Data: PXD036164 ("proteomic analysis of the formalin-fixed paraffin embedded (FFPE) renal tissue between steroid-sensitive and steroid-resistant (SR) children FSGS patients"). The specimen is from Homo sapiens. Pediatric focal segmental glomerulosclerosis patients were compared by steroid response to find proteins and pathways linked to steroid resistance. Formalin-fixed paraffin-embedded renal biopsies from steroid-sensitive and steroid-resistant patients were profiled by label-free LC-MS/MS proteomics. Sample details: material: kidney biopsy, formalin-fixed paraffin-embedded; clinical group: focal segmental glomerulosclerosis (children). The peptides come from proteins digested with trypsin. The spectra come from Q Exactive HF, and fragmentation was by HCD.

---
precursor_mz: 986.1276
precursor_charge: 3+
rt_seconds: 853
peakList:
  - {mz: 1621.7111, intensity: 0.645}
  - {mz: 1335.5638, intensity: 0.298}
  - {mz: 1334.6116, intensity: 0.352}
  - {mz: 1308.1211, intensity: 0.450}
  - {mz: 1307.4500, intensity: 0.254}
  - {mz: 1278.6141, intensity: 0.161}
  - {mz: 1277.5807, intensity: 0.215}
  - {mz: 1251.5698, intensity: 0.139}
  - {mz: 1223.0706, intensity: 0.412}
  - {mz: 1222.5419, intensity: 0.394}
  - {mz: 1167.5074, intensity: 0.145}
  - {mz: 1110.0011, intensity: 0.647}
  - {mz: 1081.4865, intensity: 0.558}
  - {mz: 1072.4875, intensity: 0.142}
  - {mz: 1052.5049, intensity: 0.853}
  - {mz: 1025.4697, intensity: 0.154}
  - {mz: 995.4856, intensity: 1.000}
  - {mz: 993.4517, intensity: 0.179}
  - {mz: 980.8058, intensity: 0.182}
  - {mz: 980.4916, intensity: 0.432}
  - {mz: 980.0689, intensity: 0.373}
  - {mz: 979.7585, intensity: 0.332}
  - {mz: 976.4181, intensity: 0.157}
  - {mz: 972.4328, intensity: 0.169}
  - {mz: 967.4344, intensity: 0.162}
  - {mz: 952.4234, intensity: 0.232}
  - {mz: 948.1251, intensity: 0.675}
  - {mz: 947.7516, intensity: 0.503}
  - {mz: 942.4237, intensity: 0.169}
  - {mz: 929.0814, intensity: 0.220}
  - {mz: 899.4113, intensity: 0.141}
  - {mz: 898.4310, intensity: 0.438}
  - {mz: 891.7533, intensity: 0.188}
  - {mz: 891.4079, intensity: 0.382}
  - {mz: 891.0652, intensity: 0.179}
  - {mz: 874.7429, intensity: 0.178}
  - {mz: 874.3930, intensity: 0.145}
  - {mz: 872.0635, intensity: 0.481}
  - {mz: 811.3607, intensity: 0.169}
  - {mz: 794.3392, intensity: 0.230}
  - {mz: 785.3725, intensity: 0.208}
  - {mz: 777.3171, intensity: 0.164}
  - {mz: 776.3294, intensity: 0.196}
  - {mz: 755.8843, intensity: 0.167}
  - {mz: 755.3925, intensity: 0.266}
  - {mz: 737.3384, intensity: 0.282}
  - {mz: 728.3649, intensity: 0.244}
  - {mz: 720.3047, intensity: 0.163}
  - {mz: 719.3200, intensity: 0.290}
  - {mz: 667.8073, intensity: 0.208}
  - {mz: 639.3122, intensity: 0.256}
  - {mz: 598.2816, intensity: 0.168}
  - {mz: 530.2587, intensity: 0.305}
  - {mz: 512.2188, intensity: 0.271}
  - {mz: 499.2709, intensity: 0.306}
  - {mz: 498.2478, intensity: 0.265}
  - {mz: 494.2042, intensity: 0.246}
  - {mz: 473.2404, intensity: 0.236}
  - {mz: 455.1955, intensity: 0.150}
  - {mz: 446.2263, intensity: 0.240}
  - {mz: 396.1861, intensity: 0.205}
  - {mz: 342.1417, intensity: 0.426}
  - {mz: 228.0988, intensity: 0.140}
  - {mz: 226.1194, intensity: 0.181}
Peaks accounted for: 473.2404: y5, 530.2587: y6, 728.3649: y8, 785.3725: y9, 898.4310: y10, 995.4856: y11, 498.2478: y11++, 1052.5049: y12, 1025.4697: y22++, 1223.0706: y26++, 1251.5698: y27++, 1308.1211: y28++, 228.0988: b3, 342.1417: b5, 455.1955: b6, 512.2188: b7, 794.3392: b10, 494.2042: b7-H2O, 719.3200: b9-H2O, 720.3047: b9-NH3, 776.3294: b10-H2O, 777.3171: b10-NH3, 972.4328: b22-H2O++, 396.1861: int P[Oxidation]GPQ
Proposed sequence: GGP[Oxidation]GGP[Oxidation]GPQGP[Oxidation]P[Oxidation]GKNGETGP[Oxidation]QGPP[Oxidation]GPTGPGGDK
How sure: 40%
Precursor neutral mass: 2955.361 Da